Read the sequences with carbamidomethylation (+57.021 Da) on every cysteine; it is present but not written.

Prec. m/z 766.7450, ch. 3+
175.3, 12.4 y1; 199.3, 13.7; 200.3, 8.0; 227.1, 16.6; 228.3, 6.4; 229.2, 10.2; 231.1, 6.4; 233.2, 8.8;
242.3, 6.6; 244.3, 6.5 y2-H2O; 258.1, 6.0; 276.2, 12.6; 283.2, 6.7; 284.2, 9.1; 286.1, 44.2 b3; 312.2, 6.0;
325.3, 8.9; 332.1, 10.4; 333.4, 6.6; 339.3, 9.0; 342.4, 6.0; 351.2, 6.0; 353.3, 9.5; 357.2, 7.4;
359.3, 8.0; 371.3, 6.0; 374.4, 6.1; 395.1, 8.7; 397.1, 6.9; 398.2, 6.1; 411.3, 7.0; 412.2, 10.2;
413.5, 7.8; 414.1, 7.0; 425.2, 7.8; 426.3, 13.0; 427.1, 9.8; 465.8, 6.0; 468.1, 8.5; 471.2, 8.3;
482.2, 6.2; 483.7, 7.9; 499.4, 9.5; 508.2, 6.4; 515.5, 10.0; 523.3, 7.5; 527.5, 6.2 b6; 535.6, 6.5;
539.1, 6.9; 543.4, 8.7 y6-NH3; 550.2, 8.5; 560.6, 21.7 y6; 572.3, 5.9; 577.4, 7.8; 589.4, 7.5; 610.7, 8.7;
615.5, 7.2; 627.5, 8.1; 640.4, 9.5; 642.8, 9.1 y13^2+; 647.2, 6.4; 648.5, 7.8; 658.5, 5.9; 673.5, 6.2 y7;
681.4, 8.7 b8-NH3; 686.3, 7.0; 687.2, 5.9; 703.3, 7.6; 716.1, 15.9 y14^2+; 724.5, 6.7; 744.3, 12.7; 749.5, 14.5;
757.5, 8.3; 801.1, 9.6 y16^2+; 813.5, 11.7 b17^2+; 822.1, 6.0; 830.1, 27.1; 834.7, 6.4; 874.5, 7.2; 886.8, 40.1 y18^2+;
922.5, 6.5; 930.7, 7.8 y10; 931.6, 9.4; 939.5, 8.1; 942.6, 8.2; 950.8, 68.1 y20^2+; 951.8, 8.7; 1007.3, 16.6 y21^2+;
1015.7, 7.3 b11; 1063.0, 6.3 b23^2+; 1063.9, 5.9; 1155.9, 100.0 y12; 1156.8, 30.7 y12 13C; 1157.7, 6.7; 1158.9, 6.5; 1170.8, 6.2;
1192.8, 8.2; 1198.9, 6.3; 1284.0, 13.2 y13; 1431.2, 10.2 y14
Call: GDLLGANGGIFKPQGEALGAVASR
Probability correct: 0.99
Next best: none in contention
Monoisotopic mass: 2297.2128 Da
Precursor error: +0.2 ppm
Share of listed intensity explained: 42%
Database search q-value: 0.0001
Protein match: Malate dehydrogenase (mdh, Q9RXI8)
Residues the ladder does not order: G1-L3, G5-A6, N7-G8, G9-I10, P13-Q14, G15-A17, G19-S23

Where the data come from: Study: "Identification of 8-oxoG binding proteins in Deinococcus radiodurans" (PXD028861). Species: Deinococcus radiodurans R1 = ATCC 13939 = DSM 20539. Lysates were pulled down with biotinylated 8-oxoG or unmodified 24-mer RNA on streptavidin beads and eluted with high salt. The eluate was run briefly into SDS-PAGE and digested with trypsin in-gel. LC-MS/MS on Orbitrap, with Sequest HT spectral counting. Conditions of this sample: strain: R1 (ATCC 13939); material: whole-cell lysate; genotype: wild type; treatment: 8-oxoG-modified RNA bait; medium: TGY; time: harvested at OD600 0.8; extract: RNA affinity pull-down eluate. Digestion enzyme: trypsin. Frag. method: HCD. Fragment m/z values are accurate only to about 0.5.